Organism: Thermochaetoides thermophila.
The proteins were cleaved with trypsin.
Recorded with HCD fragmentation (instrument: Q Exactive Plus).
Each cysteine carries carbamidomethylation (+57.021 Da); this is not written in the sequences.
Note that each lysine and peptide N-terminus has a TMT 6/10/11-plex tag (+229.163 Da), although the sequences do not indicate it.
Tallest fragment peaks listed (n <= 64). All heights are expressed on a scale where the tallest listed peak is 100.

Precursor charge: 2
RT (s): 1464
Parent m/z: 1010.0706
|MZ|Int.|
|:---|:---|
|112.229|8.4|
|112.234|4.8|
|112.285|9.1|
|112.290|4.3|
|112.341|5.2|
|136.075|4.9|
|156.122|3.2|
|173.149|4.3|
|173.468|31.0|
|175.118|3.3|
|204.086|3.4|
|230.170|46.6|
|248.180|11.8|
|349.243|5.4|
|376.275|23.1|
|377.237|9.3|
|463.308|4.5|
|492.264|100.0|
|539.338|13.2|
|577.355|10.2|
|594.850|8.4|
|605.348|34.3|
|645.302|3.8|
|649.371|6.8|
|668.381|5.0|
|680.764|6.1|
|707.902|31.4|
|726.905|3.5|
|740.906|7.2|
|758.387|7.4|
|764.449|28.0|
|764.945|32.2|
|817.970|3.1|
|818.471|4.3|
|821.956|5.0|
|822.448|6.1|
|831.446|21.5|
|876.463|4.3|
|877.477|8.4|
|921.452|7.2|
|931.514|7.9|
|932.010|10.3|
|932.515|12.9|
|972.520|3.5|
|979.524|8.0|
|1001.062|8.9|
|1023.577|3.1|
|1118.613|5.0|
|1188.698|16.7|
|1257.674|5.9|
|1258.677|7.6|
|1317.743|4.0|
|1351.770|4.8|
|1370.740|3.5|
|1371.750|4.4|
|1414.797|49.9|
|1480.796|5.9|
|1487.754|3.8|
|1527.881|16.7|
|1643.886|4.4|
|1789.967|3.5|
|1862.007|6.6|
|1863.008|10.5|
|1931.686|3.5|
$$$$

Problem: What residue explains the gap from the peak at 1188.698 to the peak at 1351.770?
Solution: The step is 163.072; tyrosine (Y) has residue mass 163.063 and matches it.

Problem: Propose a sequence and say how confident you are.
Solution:
1) FDIPEKYEYK (0.99)

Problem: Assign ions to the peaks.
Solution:
492.264	b2
1414.797	y7
230.170	intact tag
605.348	b3
764.945	y8²⁺+i
707.902	y7²⁺
764.449	y8²⁺
376.275	y1
831.446	b5
1527.881	y8
1188.698	b6
539.338	y2
577.355	a3
377.237	b1
1001.062	precursor-H2O²⁺
594.850	b6²⁺
740.906	b8²⁺
1480.796	b8
349.243	a1
821.956	y9²⁺
668.381	y3
136.075	imm. Y
1351.770	b7
876.463	int(PEKYE)
1317.743	y6

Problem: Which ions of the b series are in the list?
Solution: b1, b2, b3, b5, b6, b7 and b8.

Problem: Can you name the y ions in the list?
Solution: y1, y2, y3, y6, y7, y8 and y9.

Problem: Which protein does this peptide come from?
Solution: homogentisate 1,2-dioxygenase (CTHT_0044520, G0S946, Chaetomium thermophilum), residues 6 to 15.